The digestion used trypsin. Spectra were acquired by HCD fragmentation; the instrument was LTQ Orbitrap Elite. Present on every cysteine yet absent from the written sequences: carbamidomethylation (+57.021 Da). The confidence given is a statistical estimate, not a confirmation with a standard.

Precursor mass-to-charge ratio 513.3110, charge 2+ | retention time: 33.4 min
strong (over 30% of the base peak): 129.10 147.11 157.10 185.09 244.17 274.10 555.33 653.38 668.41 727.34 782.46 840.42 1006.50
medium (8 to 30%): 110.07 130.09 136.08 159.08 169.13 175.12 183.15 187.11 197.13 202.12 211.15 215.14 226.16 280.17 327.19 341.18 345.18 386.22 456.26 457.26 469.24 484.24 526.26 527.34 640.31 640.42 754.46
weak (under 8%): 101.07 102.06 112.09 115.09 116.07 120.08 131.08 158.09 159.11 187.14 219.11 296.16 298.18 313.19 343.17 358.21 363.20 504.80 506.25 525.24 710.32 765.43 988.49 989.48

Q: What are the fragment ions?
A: 244.17 (y2) | 782.46 (b7) | 129.10 (y1-H2O) | 147.11 (y1) | 555.33 (b5) | 668.41 (b6) | 226.16 (y2-H2O) | 640.42 (a6) | 754.46 (a7) | 130.09 (y1-NH3) | 527.34 (a5) | 456.26 (b4) | 341.18 (y3-NH3) | 358.21 (y3) | 765.43 (b7-NH3) | 112.09 (imm R-NH3) | 343.17 (b3) | 102.06 (imm E) | 504.80 (prec-NH3 2+)

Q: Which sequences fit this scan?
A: RGEIVINPK
How sure: 99%
Apparently also in the isolation window: SPISNYSTR (2+), giving 175.12 (y1) | 185.09 (b2) | 298.18 (b3) | 363.20 (y3) | 526.26 (y4) | 640.31 (y5) | 727.34 (y6) | 840.42 (y7)